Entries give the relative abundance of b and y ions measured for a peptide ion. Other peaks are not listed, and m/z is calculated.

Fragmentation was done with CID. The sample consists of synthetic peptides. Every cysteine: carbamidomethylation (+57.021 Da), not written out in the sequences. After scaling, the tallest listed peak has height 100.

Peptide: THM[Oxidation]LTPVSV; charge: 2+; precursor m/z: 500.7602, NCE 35
205.118	41	y2
239.114	2	b2
250.120	1	b4²⁺
304.187	1	y3
349.171	1	b6²⁺
386.149	5	b3
398.705	8	b7²⁺
401.239	73	y4
442.221	100	b8²⁺
600.281	66	b5
615.371	1	y6
697.334	2	b6
762.407	1	y7
796.402	78	b7
883.434	12	b8
899.466	1	y8

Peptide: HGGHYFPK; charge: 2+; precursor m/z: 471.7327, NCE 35
147.113	5	y1
195.088	9	b2
244.166	43	y2
252.109	1	b3
276.619	1	b5²⁺
346.182	2	y5²⁺
350.154	8	b6²⁺
389.168	12	b4
391.234	19	y3
398.680	13	b7²⁺
403.203	12	y7²⁺
552.231	14	b5
554.297	9	y4
691.356	5	y5
699.300	100	b6
748.378	13	y6
796.353	10	b7
805.399	26	y7

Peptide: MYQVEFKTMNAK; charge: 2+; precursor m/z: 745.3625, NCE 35
218.150	5	y2
295.111	10	b2
332.193	11	y3
420.226	11	y7²⁺
423.170	52	b3
463.233	19	y4
514.250	5	b8²⁺
522.238	18	b4
534.281	4	y9²⁺
564.281	75	y5
579.770	4	b9²⁺
598.311	43	y10²⁺
636.791	19	b10²⁺
651.281	22	b5
672.310	18	b11²⁺
679.842	29	y11²⁺
692.376	52	y6
798.349	24	b6
839.444	65	y7
926.444	8	b7
968.487	100	y8
1027.492	9	b8
1067.555	88	y9
1158.532	9	b9
1195.614	23	y10
1272.575	13	b10
1343.612	13	b11
1358.677	5	y11

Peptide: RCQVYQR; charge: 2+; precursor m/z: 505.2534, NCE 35
175.119	23	y1
272.637	8	b4²⁺
283.158	2	y4²⁺
354.168	4	b5²⁺
418.198	23	b6²⁺
427.203	100	y6²⁺
445.198	14	b3
544.266	40	b4
565.309	7	y4
693.368	37	y5
707.329	39	b5
835.388	46	b6
853.398	37	y6

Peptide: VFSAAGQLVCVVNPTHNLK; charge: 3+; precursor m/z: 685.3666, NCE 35
247.144	5	b2
260.197	1	y2
334.176	1	b3
355.203	1	y6²⁺
374.240	1	y3
405.213	1	b4
412.225	1	y7²⁺
461.759	1	y8²⁺
476.250	2	b5
511.293	1	y9²⁺
511.299	1	y4
533.272	1	b6
612.346	1	y5
640.843	2	y11²⁺
661.330	1	b7
697.385	2	y12²⁺
709.399	1	y6
761.414	2	y13²⁺
774.414	1	b8
789.925	28	y14²⁺
823.442	1	y7
825.443	19	y15²⁺
840.930	1	b16²⁺
860.962	10	y16²⁺
873.483	1	b9
897.951	1	b17²⁺
904.478	100	y17²⁺
922.510	1	y8
954.493	1	b18²⁺
978.012	4	y18²⁺
1021.579	1	y9
1033.514	1	b10
1132.582	1	b11
1181.609	1	y10
1231.650	1	b12
1280.678	1	y11
1393.762	1	y12

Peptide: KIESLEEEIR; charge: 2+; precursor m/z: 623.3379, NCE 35
175.119	1	y1
242.186	6	b2
288.203	41	y2
338.169	1	y5²⁺
350.697	1	b6²⁺
371.229	8	b3
394.711	1	y6²⁺
415.219	1	b7²⁺
417.246	10	y3
438.227	1	y7²⁺
458.261	2	b4
479.740	1	b8²⁺
502.748	1	y8²⁺
536.282	2	b9²⁺
546.288	21	y4
559.290	1	y9²⁺
571.345	10	b5
675.331	35	y5
700.388	9	b6
788.415	19	y6
829.430	6	b7
875.447	60	y7
958.473	37	b8
1004.490	100	y8
1071.557	7	b9
1117.573	69	y9

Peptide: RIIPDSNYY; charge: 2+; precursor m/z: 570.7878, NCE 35
182.081	13	y1
240.668	1	b4²⁺
270.192	2	b2
298.182	1	b5²⁺
341.698	1	b6²⁺
345.145	8	y2
383.277	78	b3
398.719	2	b7²⁺
459.187	1	y3
480.251	100	b8²⁺
480.329	100	b4
546.219	2	y4
595.356	3	b5
661.246	1	y5
682.388	3	b6
758.299	64	y6
796.431	30	b7
871.383	1	y7
959.495	57	b8

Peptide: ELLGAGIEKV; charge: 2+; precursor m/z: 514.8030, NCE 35
243.134	22	b2
246.181	33	y2
273.168	1	y5²⁺
308.687	1	y6²⁺
337.198	1	y7²⁺
356.218	11	b3
375.224	36	y3
393.740	60	y8²⁺
413.239	2	b4
450.282	2	y9²⁺
456.263	42	b9²⁺
484.277	11	b5
488.308	10	y4
541.298	4	b6
545.329	92	y5
616.366	16	y6
654.382	9	b7
673.388	100	y7
783.425	21	b8
786.472	45	y8
899.556	1	y9
911.520	15	b9

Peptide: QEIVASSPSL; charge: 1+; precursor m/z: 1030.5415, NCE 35
316.187	20	y3
371.193	12	b3
403.219	17	y4
470.261	13	b4
490.251	6	y5
541.298	33	b5
561.288	27	y6
628.330	29	b6
660.356	38	y7
715.362	100	b7
773.440	13	y8
812.415	4	b8
899.447	20	b9
902.483	1	y9

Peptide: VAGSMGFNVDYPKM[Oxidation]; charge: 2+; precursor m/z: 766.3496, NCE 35
228.134	1	b3
294.148	8	y2
315.166	2	b4
391.201	100	y3
446.207	6	b5
503.228	2	b6
515.239	1	y8²⁺
543.750	1	y9²⁺
554.264	42	y4
609.270	4	y10²⁺
650.297	5	b7
652.786	3	y11²⁺
669.291	34	y5
681.297	20	y12²⁺
683.827	2	b13²⁺
716.815	6	y13²⁺
768.360	1	y6
863.408	14	b9
882.403	27	y7
978.435	33	b10
1029.471	12	y8
1086.492	40	y9
1141.498	63	b11
1217.533	11	y10
1238.551	3	b12
1304.565	2	y11
1361.586	5	y12
1366.646	6	b13
1432.624	1	y13

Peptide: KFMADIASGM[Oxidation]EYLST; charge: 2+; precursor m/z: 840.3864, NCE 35
276.171	1	b2
320.182	2	y3
389.202	1	b7²⁺
407.211	2	b3
461.229	1	b9²⁺
478.248	6	b4
483.245	2	y4
534.746	2	b10²⁺
593.275	10	b5
599.268	5	b11²⁺
612.288	1	y5
680.799	25	b12²⁺
706.359	35	b6
737.341	56	b13²⁺
759.323	6	y6
777.396	34	b7
780.857	100	b14²⁺
816.344	19	y7
864.428	15	b8
903.376	20	y8
921.450	3	b9
974.414	21	y9
1068.485	7	b10
1087.498	6	y10
1197.528	8	b11
1202.525	17	y11
1273.562	3	y12
1360.591	15	b12
1404.602	2	y13
1473.675	17	b13
1551.671	3	y14
1560.707	1	b14